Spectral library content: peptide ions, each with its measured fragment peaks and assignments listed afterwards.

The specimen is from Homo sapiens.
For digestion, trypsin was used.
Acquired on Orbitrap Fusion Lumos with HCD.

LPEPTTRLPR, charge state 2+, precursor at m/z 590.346
#1 110.071 : 7%
#2 136.075 : 4%
#3 147.113 : 3%
#4 175.119 : 25% [y1]
#5 178.319 : 9%
#6 178.339 : 5%
#7 183.149 : 13% [a2]
#8 199.107 : 21% [int PT]
#9 211.144 : 14% [b2]
#10 212.138 : 3%
#11 227.102 : 27% [int PE]
#12 230.170 : 25%
#13 255.145 : 5% [y2-NH3]
#14 272.172 : 12% [y2]
#15 322.177 : 4% [b3-H2O]
#16 340.188 : 9% [b3]
#17 372.727 : 3%
#18 376.276 : 7%
#19 385.256 : 8% [y3]
#20 398.744 : 8%
#21 411.752 : 6% [y7-H2O++]
#22 412.243 : 28% [y7-NH3++]
#23 420.757 : 100% [y7++]
#24 456.254 : 3% [int PTTR]
#25 476.272 : 5% [y8-H2O++]
#26 485.278 : 9% [y8++]
#27 503.784 : 4%
#28 507.271 : 3%
#29 511.790 : 6%
#30 515.795 : 4%
#31 524.325 : 4% [y4-NH3]
#32 524.797 : 3% [y9-H2O++]
#33 525.290 : 10% [y9-NH3++]
#34 533.804 : 100% [y9++]
#35 558.346 : 9%
#36 568.329 : 9%
#37 569.343 : 3% [int PTTRL]
#38 581.339 : 20% [p-H2O++]
#39 581.831 : 15% [p-NH3++]
#40 625.378 : 8% [y5-NH3]
#41 666.375 : 4%
#42 680.373 : 5%
#43 684.407 : 7%
#44 726.424 : 11% [y6-NH3]
#45 734.423 : 3%
#46 780.468 : 10%
#47 789.644 : 3%
#48 795.425 : 9%
#49 798.479 : 10%
#50 806.462 : 4%
#51 806.951 : 3%
#52 823.477 : 67% [y7-NH3]
#53 840.503 : 25% [y7]
#54 891.504 : 4%
#55 909.520 : 5%
#56 951.530 : 5% [y8-H2O]
#57 952.517 : 15% [y8-NH3]
#58 969.549 : 8% [y8]
#59 1005.563 : 5% [b9]
#60 1022.596 : 4%
#61 1023.576 : 8%
#62 1049.571 : 9% [y9-NH3]
#63 1066.605 : 5% [y9]
#64 1157.125 : 3%
Match confidence: near certain, 99%